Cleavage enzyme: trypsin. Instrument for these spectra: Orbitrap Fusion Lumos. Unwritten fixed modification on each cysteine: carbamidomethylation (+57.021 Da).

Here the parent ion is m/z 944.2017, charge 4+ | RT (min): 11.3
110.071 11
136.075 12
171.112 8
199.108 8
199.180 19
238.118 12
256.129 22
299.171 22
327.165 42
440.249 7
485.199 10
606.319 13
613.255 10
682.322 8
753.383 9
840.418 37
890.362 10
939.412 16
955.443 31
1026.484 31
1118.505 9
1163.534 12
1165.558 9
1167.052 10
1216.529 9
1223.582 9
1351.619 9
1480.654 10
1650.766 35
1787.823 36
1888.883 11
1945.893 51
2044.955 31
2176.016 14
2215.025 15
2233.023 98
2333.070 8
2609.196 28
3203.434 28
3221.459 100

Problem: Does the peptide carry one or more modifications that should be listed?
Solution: None to report.

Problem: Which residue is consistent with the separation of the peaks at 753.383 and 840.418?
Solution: The match is serine (S): gap 87.035, residue mass 87.032.

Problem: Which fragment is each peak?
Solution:
ion	m/z
y6	606.319
y7	753.383
y8	840.418
y9	955.443
y10	1026.484
y11	1163.534
y13	1351.619
y14	1480.654
y16	1650.766
y17	1787.823
y18	1888.883
y19	1945.893
y20	2044.955
y20+++	682.322
y21	2176.016
y22	2233.023
y24++	1223.582
y25	2609.196
y31	3221.459
y22-H2O	2215.025
y31-H2O	3203.434
a2	199.180
int GL	171.112
int PT	199.108
int PTG-H2O	238.118
int PTG	256.129
int PTGA	327.165
int PGSNE	485.199
int PGSNEQ	613.255
imm. H	110.071
imm. Y	136.075

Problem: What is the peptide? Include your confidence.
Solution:
#1 LIPTGAPGSNEQYNVGMVGTHGLETSHADSFSGSISR: 0.99

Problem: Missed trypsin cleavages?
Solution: Zero missed sites.